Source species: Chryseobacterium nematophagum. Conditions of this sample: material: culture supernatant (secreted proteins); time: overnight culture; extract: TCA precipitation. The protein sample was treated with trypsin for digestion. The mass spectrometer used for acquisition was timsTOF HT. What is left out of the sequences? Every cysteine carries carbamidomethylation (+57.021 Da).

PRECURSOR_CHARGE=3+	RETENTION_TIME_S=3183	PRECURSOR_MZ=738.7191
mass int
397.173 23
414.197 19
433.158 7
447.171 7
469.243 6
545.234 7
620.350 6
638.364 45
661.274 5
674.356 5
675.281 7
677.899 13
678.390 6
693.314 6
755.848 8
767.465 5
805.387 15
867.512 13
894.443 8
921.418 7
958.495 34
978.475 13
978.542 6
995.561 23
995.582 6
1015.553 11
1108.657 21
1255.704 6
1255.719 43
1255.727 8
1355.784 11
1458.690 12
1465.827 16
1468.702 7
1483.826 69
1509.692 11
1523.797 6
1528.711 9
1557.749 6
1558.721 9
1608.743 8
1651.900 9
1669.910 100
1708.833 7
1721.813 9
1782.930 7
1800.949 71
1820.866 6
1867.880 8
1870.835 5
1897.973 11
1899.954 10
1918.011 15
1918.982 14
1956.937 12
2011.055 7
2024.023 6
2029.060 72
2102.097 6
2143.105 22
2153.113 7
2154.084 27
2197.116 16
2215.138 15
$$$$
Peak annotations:
- 638.364: y6
- 867.512: y8
- 995.561: y9
- 1108.657: y10
- 1255.719: y11
- 677.899: y12 2+
- 1483.826: y13
- 1669.910: y14
- 1800.949: y15
- 958.495: y16 2+
- 2029.060: y17
- 2143.105: y18
- 414.197: b4
- 545.234: b5
- 620.350: y6-H2O
- 978.542: y9-NH3
- 1465.827: y13-H2O
- 1651.900: y14-H2O
- 1782.930: y15-H2O
- 1897.973: y16-H2O
- 2011.055: y17-H2O
- 397.173: b4-NH3
- 433.158: internal DMW
- 447.171: internal MWE
Best hit: ANLDMWEVFIQTKPGLSHK
Probability correct: 99%
Modified residues: none; Calculated monoisotopic mass: 2213.1303 Da; Precursor error: +2.3 ppm; Share of listed intensity explained: 64%; Cleavages seen: 12 of 18; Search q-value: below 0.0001; Neutral mass: 2213.135 Da; Order taken from the database: T12-K13, P14-K19